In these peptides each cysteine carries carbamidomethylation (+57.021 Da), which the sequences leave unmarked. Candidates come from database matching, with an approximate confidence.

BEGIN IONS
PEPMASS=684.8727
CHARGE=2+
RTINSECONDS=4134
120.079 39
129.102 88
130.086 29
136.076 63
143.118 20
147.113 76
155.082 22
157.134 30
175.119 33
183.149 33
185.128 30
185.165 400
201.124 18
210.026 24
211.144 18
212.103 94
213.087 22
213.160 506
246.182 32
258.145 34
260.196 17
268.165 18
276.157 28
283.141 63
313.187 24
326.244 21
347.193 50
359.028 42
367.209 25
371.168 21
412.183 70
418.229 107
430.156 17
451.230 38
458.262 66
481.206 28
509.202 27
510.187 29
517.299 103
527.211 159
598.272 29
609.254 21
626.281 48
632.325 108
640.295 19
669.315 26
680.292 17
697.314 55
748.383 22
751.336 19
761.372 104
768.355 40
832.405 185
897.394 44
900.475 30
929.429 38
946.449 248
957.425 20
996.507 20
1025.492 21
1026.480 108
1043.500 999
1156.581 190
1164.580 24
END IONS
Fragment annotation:
m/z 147.11: y1
m/z 276.16: y2
m/z 347.19: y3
m/z 418.23: y4
m/z 517.30: y5
m/z 632.33: y6
m/z 761.37: y7
m/z 832.41: y8
m/z 946.45: y9
m/z 1043.50: y10
m/z 1156.58: y11
m/z 213.16: b2
m/z 326.24: b3
m/z 129.10: y1-H2O
m/z 130.09: y1-NH3
m/z 258.15: y2-H2O
m/z 929.43: y9-NH3
m/z 1025.49: y10-H2O
m/z 1026.48: y10-NH3
m/z 185.17: a2
m/z 183.15: internal LP-CO
m/z 211.14: internal LP
m/z 212.10: internal PN
m/z 283.14: internal PNA
m/z 412.18: internal PNAE
m/z 430.16: internal NAED
m/z 527.21: internal PNAED
m/z 626.28: internal PNAEDV
Possible sequences:
1. IVLPNAEDVAAEK, 99%
Chemical formula: C60H101N15O21; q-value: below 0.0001; Observed mass: 1367.731 Da; Order taken from the database: I1-V2

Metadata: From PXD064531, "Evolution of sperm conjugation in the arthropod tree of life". The sample: organism: Cuerna striata; material: spermatostyles (pooled from several males); extract: SDS-PAGE gel slice, in-gel tryptic digest; fraction: gel slice 4. Digestion enzyme: trypsin. The measurements were made on Orbitrap Fusion Lumos.